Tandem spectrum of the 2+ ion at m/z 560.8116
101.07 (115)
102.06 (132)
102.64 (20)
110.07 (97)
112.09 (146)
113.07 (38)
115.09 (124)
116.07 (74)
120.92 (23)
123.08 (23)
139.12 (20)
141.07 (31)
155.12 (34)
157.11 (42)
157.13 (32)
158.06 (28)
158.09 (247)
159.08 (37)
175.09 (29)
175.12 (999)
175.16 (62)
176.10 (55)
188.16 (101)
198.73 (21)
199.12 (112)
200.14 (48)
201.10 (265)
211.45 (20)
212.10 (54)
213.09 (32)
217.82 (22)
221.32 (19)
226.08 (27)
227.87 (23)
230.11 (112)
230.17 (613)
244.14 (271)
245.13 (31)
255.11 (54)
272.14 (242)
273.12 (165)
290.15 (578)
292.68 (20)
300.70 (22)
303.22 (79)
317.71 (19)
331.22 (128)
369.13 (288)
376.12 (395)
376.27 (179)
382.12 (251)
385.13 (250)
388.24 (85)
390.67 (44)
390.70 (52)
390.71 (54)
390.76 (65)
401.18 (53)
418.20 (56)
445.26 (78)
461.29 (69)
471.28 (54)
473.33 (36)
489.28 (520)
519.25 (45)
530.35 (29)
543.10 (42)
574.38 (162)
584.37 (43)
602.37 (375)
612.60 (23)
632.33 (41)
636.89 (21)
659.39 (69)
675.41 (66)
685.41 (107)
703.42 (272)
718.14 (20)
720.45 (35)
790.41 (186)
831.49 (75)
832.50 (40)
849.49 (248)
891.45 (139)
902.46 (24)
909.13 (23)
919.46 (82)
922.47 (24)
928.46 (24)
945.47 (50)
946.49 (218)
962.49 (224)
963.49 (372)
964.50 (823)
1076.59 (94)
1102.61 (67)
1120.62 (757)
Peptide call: (+229.16)-TGTLTQN(+0.98)R
Confidence: confident
Error: -0.0 ppm | Share of listed intensity explained: 50% | Backbone bonds with an ion: 7 of 7 | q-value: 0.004 | Observed mass: 1119.609 Da | Order not fixed by the main ion series: none
Ions assigned:
101.07	imm. Q
112.09	imm. R-NH3
157.11	y1-H2O
158.09	y1-NH3
175.12	y1
230.17	whole tag
272.14	y2-H2O
273.12	y2-NH3
290.15	y2
303.22	a1
331.22	b1
388.24	b2
401.18	y3-NH3
418.20	y3
461.29	a3
471.28	b3-H2O
489.28	b3
519.25	y4
574.38	a4
584.37	b4-H2O
602.37	b4
632.33	y5
685.41	b5-H2O
703.42	b5
790.41	y7
831.49	b6
946.49	b7
1120.62	precursor

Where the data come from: Source organism: Mus musculus. Sample conditions: material: brain myelin; mixed conditions: wild type and FA2H knockout at 6, 13 and 17 months. The peptides result from digestion with trypsin. Spectrometer: LTQ Orbitrap Velos. Fragment m/z values are singly charged equivalents where a charge could be assigned, and as recorded otherwise.